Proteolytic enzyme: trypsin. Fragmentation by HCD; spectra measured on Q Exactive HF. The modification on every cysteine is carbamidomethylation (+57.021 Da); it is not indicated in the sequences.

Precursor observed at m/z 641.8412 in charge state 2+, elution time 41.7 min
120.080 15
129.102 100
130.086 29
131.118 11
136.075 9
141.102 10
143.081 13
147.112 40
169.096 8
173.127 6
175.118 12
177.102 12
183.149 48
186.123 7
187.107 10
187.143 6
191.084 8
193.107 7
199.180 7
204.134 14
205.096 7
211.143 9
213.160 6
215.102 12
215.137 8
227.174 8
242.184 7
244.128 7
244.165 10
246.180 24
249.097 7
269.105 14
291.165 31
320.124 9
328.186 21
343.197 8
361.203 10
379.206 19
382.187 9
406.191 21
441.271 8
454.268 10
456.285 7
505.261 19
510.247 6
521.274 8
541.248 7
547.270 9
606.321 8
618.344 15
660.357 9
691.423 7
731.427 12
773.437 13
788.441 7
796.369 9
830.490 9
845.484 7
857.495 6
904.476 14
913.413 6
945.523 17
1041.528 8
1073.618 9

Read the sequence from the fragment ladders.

The neutral mass is 1281.668 Da for the 2+ precursor at m/z 641.8412.

Stepping through the y ions from the C-terminus, beginning from water plus a proton (19.018):
y1 147.112: +128.094 = K
y2 246.180: +99.068 = V
y3 361.203: +115.023 = D
y? 547.270: +186.067 = tentatively W, or A + D, or E + G, order unknown
y? 660.357: +113.087 = L/I
y? 773.437: +113.080 = L/I
y? 904.476: +131.039 = M
y? 1041.528: +137.052 = H
Spacing between the final y ion and MH+: 241.15 = tentatively L/I + Q, order unknown

For the b series, read from the N-terminus and start from a proton (1.007):
b? 379.206: +378.199 = a gap that this step does not resolve
b? 510.247: +131.041 = M

Combined: [241.15 Da]HMLL[186.067 Da]DVK. These steps give only the mass of each gap. L is written for L/I.

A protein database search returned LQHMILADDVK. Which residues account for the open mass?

LQ accounts for the 241.15 gap (calc. 241.143).
AD accounts for the 186.067 gap (calc. 186.064).
Total: 1281.675 Da calculated, 1281.668 Da from the precursor.

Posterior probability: 0.99
Fragment assignments: 129.102 y1-H2O+ | 147.112 y1+ | 130.086 y1-NH3+ | 246.180 y2+ | 379.206 b3+ | 904.476 y8+ | 773.437 y7+ | 361.203 y3+ | 547.270 y5+ | 660.357 y6+ | 382.187 int(HMI) | 1041.528 y9+ | 343.197 y3-H2O+ | 521.274 y9++ | 510.247 b4+